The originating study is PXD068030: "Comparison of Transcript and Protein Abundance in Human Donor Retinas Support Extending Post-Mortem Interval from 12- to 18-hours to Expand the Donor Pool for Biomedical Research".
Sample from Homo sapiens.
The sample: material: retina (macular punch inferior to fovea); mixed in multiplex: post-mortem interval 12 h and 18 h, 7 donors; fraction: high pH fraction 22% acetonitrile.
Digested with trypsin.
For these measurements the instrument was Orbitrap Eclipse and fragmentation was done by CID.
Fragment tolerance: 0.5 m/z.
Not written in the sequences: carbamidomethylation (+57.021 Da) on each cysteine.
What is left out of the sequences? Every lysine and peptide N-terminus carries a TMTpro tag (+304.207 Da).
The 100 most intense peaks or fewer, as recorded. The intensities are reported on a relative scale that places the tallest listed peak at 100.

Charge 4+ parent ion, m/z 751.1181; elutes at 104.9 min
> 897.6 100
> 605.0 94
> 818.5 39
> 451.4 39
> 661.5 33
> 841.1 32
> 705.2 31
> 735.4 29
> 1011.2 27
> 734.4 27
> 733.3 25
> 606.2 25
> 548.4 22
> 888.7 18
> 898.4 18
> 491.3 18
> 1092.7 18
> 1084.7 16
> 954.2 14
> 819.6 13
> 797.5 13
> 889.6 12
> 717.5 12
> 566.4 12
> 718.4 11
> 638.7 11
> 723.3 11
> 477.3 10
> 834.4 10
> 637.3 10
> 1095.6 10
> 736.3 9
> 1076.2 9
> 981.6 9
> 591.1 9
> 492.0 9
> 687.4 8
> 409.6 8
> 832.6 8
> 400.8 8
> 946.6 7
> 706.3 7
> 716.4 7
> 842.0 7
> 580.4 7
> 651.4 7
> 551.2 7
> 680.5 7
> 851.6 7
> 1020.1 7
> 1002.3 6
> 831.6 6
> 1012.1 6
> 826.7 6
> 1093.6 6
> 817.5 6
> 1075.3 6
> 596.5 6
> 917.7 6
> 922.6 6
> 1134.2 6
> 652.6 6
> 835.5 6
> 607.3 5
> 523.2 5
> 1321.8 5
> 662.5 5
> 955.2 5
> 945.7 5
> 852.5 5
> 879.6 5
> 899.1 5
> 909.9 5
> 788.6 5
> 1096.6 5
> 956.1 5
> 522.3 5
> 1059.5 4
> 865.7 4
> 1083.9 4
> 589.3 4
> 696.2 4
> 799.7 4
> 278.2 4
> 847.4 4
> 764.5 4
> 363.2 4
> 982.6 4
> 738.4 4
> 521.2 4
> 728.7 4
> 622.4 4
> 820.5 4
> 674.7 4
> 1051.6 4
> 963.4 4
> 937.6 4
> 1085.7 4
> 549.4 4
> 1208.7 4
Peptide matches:
- ALDTLYNIISNEEEEEVEENSTR (0.99)
Mods: only the fixed ones
Chemical formula: C120[13C]7H202N30[15N]2O51
Calculated mass: 3000.4372 Da
Precursor error: +2.0 ppm
Intensity explained: 50%
Taxon: Homo sapiens
Termini: one end was not made by the enzyme
Order not shown by the fragments: A1-L5, N11-E15, S21-R23
Ion assignments: 363.2 y3; 477.3 y4; 735.4 y6; 834.4 y7; 963.4 y8; 797.5 y13²⁺; 841.1 y14²⁺; 897.6 y15²⁺; 954.2 y16²⁺; 818.5 b5; 981.6 b6; 1095.6 b7; 548.4 b7²⁺; 1208.7 b8; 605.0 b8²⁺; 1321.8 b9; 661.5 b9²⁺; 1084.7 b16²⁺; 687.4 b4-H2O; 705.2 b4 or b10²⁺; 1011.2 y17²⁺ or b15-H2O²⁺; 1092.7 y18²⁺ or y9; 736.3 y6 iso1; 819.6 b5 iso1; 835.5 y7 iso1; 982.6 b6 iso1; 1096.6 b7 iso1